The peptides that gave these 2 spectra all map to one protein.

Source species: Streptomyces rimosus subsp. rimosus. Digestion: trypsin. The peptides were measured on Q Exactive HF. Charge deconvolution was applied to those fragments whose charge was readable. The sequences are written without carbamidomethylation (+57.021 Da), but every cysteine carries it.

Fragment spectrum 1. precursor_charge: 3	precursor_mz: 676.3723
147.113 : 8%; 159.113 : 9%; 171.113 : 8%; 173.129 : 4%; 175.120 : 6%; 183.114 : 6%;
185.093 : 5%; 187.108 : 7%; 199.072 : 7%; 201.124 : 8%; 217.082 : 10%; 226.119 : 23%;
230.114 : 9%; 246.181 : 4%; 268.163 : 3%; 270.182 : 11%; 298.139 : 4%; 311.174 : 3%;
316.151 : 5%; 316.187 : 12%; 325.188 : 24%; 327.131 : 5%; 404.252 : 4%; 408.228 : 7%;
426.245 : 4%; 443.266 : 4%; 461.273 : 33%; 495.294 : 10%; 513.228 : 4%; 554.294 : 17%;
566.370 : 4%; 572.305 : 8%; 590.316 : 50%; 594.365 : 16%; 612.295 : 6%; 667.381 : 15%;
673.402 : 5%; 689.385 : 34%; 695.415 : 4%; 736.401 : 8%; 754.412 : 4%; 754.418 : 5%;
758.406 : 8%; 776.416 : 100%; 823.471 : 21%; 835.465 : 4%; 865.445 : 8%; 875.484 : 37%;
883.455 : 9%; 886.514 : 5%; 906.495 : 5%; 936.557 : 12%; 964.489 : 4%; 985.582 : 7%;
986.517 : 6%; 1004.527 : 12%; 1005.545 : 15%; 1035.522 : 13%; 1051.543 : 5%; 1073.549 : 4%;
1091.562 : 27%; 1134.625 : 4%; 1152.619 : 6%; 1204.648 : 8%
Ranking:
1. LGVPQVTQLSEVSVEGGTVK (prob. 99%)
Peak identities: 147.113: y1 | 246.181: y2 | 404.252: y4 | 461.273: y5 | 590.316: y6 | 689.385: y7 | 776.416: y8 | 875.484: y9 | 1004.527: y10 | 1091.562: y11 | 1204.648: y12 | 171.113: b2 | 270.182: b3 | 495.294: b5 | 594.365: b6 | 695.415: b7 | 823.471: b8 | 936.557: b9 | 1152.619: b11 | 443.266: y5-18 | 572.305: y6-18 | 758.406: y8-18 | 986.517: y10-18 | 1073.549: y11-18 | 1134.625: b11-18 | 566.370: a6 | 159.113: internal VS-28 | 173.129: internal VT-28 | 183.114: internal VT-18 | 187.108: internal VS | 199.072: internal SE-18 | 201.124: internal VT | 217.082: internal SE | 226.119: internal PQ | 230.114: internal TQ | 298.139: internal SEV-18 | 316.151: internal SEV | 325.188: internal VPQ | 554.294: internal PQVTQ | 667.381: internal PQVTQL

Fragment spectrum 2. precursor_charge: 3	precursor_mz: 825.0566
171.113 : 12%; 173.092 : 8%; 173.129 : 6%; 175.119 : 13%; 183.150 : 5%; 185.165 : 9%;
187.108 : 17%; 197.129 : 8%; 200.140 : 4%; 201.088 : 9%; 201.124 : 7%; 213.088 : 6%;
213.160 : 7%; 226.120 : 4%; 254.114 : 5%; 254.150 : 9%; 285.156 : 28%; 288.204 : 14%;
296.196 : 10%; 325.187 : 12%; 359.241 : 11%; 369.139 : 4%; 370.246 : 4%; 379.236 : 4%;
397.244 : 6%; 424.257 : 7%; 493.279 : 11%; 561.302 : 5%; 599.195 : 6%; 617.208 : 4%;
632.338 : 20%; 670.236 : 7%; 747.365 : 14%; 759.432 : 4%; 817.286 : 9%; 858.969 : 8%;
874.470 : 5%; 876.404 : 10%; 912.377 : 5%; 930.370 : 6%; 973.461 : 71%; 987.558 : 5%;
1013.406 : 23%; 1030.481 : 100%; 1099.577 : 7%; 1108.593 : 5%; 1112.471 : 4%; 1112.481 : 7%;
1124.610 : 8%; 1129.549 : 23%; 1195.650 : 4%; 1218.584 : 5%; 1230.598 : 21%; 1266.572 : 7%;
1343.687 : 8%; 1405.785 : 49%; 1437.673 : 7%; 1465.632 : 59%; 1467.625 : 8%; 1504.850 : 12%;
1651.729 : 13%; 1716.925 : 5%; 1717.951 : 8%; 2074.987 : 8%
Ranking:
1. EAADDDAEITVLTVGPEDASDALR (prob. 99%)
Peak identities: 175.119: y1 | 288.204: y2 | 359.241: y3 | 561.302: y5 | 632.338: y6 | 747.365: y7 | 876.404: y8 | 973.461: y9 | 1030.481: y10 | 1129.549: y11 | 1230.598: y12 | 1343.687: y13 | 201.088: b2 | 617.208: b6 | 817.286: b8 | 930.370: b9 | 254.114: b3-18 | 369.139: b4-18 | 599.195: b6-18 | 670.236: b7-18 | 1013.406: b10-18 | 1112.471: b11-18 | 173.092: a2 | 173.129: internal TV-28 | 185.165: internal VL-28 | 201.124: internal TV | 213.160: internal VL | 254.150: internal VGP

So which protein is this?
Electron transfer flavoprotein subunit beta (etfB, A0ABY3ZAW8).

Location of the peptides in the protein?
EAADDDAEITVLTVGPEDASDALR (52-75), LGVPQVTQLSEVSVEGGTVK (139-158).

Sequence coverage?
Coverage 17% (44/262 residues).